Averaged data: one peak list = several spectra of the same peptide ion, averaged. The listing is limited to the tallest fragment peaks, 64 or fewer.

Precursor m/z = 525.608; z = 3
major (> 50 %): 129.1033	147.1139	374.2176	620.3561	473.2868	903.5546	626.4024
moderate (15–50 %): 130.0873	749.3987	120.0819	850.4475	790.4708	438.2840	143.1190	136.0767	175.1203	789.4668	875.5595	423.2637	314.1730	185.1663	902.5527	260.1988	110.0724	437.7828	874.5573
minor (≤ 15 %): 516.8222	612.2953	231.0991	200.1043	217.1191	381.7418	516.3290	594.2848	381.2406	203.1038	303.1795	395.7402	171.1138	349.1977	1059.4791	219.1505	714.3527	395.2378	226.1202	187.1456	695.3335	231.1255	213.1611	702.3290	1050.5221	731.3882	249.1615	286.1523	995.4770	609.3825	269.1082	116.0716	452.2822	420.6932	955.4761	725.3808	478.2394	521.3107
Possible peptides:
1) NKHMTITEFVAQR (confident)
Chemical formula: C68H111N21O20S; Monoisotopic mass: 1573.8035 Da; Intensity explained: 31%; Cleavages seen: 8 of 12; Species: Escherichia coli; Order taken from the database: N1-T5
Matched peaks: y1 at 175.1203 | y2 at 303.1795 | y3 at 374.2176 | y4 at 473.2868 | y5 at 620.3561 | y6 at 749.3987 | y7 at 850.4475 | b5 at 612.2953 | b6 at 725.3808 | b8 at 955.4761 | b8^2 at 478.2394 | y2-17 at 286.1523 | y6-18 at 731.3882 | b2-17 at 226.1202 | b5-18 at 594.2848 | imm(H) at 110.0724 | imm(F) at 120.0819

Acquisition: Species: Escherichia coli. Fragmented by HCD.